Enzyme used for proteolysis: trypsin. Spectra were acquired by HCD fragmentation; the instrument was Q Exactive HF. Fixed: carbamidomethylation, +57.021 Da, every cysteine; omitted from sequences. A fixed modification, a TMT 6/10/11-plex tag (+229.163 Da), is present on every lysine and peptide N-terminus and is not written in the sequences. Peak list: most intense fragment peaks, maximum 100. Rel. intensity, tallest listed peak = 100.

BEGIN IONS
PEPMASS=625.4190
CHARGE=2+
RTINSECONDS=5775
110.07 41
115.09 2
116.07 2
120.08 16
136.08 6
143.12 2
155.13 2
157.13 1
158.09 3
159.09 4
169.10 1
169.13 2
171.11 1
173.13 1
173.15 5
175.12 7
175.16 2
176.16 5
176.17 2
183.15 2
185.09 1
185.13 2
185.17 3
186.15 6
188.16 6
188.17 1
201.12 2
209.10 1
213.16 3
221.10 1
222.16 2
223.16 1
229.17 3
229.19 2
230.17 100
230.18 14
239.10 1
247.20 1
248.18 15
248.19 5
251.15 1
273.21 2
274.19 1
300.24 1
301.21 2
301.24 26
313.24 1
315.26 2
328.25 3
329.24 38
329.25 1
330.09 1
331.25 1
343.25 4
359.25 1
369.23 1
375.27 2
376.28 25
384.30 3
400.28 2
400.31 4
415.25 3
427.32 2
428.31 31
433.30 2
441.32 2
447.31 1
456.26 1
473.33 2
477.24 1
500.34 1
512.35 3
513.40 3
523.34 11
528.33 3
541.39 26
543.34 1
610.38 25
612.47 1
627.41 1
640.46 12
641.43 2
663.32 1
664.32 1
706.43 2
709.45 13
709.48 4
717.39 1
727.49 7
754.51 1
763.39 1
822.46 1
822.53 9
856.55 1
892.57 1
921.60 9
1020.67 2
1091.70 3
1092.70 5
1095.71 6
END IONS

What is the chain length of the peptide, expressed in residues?
It has 7 residues.

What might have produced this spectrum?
{"VVLVSFK": "very strong, 99%"}

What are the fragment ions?
120.08 immonium F | 185.17 internal VL-CO | 213.16 internal VL | 230.17 intact tag | 301.24 a1 | 329.24 b1 | 359.25 y1-NH3 | 376.28 y1 | 400.31 a2 | 428.31 b2 | 513.40 a3 | 523.34 y2 | 541.39 b3 | 610.38 y3 | 612.47 a4 | 640.46 b4 | 709.45 y4 | 709.48 b5-H2O | 727.49 b5 | 822.53 y5 | 856.55 b6-H2O | 921.60 y6

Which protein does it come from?
Ceramide-1-phosphate transfer protein (CPTP, Q5TA50), residues 12 to 18.